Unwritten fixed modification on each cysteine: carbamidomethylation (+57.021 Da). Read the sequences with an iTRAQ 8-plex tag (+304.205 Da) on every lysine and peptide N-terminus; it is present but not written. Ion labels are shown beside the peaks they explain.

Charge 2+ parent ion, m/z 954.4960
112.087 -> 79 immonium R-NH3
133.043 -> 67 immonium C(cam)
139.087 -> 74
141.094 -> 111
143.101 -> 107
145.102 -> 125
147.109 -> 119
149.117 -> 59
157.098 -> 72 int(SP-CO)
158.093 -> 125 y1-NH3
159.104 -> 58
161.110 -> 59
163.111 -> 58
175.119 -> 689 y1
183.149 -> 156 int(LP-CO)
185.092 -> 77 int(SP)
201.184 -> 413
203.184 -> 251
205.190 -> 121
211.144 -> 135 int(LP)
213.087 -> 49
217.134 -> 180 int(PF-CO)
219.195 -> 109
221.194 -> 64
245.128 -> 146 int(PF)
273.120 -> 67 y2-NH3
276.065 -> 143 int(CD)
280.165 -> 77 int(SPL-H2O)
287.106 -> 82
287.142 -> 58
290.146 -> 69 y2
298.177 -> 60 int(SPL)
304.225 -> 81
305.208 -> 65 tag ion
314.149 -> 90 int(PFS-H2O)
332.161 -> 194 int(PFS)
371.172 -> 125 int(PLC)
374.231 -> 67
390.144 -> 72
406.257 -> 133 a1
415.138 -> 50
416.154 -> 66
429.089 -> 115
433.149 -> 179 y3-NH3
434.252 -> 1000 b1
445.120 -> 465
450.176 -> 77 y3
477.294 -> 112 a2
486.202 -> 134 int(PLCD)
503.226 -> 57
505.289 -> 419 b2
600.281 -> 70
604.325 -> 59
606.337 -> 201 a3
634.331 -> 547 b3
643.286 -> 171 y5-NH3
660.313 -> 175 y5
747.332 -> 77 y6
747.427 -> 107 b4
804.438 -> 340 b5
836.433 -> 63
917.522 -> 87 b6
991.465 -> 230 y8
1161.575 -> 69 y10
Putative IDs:
1. EAELGLPFSPLCDR, probability 0.99
Modified residues: only the fixed ones; Matched intensity: 68%; Bonds covered: 11 of 13; Neutral mass: 1906.977 Da; Order not fixed by the main ion series: P7-F8, P10-L11

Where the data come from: The sample derives from Rattus rattus. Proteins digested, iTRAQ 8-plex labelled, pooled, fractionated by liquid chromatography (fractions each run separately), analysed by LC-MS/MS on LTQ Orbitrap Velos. Recorded for this sample: material: INS-1E insulinoma cells; strain: INS-1E. Protein digestion was performed with trypsin. Instrument: LTQ Orbitrap Velos, HCD.